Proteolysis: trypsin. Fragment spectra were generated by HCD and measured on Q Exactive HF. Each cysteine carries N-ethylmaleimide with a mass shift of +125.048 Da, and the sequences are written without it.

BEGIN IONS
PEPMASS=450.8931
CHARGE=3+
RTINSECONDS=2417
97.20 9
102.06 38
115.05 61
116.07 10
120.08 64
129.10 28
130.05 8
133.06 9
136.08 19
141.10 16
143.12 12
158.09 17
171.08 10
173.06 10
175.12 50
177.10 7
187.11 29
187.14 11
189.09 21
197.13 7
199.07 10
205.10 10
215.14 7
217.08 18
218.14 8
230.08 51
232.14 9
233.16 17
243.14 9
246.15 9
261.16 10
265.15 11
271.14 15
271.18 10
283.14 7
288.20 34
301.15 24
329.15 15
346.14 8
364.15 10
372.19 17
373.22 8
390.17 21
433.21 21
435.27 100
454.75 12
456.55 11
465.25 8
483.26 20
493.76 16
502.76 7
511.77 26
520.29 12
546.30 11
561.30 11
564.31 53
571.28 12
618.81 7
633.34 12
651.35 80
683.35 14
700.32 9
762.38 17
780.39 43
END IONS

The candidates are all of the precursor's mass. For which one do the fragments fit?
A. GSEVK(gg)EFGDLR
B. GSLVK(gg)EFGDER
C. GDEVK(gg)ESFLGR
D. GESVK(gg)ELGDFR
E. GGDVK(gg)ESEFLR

It's E: GGDVK(gg)ESEFLR.

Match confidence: near certain
Annotated peaks: 102.06 [imm(E)], 115.05 [b(2)], 120.08 [imm(F)], 158.09 [y(1)-17], 173.06 [int(GD)], 175.12 [y(1)], 189.09 [int(ES-28)], 199.07 [int(ES-18)], 217.08 [int(ES)], 218.14 [y(3)^2+], 230.08 [b(3)], 271.18 [y(2)-17], 288.20 [y(2)], 301.15 [a(4)], 329.15 [b(4)], 346.14 [int(SEF-18)], 364.15 [int(SEF)], 372.19 [int(K(gg)E)], 435.27 [y(3)], 502.76 [y(7)-18^2+], 511.77 [y(7)^2+], 546.30 [y(4)-18], 561.30 [y(8)^2+], 564.31 [y(4)], 571.28 [b(5)], 618.81 [y(9)^2+], 633.34 [y(5)-18], 651.35 [y(5)], 700.32 [b(6)], 762.38 [y(6)-18], 780.39 [y(6)]